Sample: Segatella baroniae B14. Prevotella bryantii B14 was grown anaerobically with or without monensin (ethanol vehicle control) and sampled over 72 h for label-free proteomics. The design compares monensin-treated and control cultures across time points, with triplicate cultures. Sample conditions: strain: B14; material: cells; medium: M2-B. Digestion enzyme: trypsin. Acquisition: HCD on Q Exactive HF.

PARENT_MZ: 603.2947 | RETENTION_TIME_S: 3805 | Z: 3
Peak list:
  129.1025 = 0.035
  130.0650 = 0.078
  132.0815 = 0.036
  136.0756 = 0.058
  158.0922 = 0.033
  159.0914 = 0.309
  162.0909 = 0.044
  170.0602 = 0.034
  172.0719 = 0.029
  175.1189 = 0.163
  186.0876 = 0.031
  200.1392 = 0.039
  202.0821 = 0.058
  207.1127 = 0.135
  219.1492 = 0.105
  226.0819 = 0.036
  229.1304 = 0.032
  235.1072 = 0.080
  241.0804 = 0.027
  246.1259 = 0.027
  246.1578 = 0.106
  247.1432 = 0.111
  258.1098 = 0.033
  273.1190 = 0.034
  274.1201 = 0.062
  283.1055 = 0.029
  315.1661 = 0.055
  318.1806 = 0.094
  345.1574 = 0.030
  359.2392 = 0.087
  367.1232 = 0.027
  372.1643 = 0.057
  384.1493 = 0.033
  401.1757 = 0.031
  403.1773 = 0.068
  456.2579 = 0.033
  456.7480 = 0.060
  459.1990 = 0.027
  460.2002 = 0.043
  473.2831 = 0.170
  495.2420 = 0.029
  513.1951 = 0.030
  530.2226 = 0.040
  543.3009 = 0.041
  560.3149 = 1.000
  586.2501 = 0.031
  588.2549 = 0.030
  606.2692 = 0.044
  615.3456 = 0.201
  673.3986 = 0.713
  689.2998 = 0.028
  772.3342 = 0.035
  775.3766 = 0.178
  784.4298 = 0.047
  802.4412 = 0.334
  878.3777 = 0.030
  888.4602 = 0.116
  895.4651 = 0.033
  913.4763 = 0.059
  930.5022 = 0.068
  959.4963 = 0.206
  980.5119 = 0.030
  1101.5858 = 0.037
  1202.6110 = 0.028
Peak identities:
* 158.09 = y1-NH3
* 159.09 = immonium W
* 172.07 = internal-GN
* 175.12 = y1
* 186.09 = internal-GQ
* 202.08 = internal-SN
* 207.11 = a2
* 229.13 = y2-NH3
* 235.11 = b2
* 246.13 = internal-SW-CO
* 246.16 = y2
* 258.11 = internal-QE
* 273.12 = internal-TGN
* 274.12 = internal-SW
* 315.17 = internal-ISN
* 359.24 = y3
* 372.16 = internal-WGQ
* 401.18 = internal-QTGN
* 403.18 = b3-H2O
* 456.26 = y4-NH3
* 456.75 = y8-H2O 2+
* 459.20 = internal-SWGQ
* 460.20 = b4-H2O
* 473.28 = y4
* 560.31 = y5
* 588.25 = b5-H2O
* 606.27 = b5
* 673.40 = y6
* 689.30 = b6-H2O
* 784.43 = y7-H2O
* 802.44 = y7
* 878.38 = b8
* 913.48 = y8-NH3
* 930.50 = y8
* 1202.61 = y11
Ranked matches:
1) FSWGQTGNQEISNIAR, 99%
Modifications: none | Elemental formula: C78H118N24O26 | Theoretical neutral mass: 1806.8649 Da | Precursor error: -1.5 ppm | Share of listed intensity explained: 69% | Bond coverage: 10 of 15 | Residues the ladder does not order: F1-S2, W3-Q5, T6-N8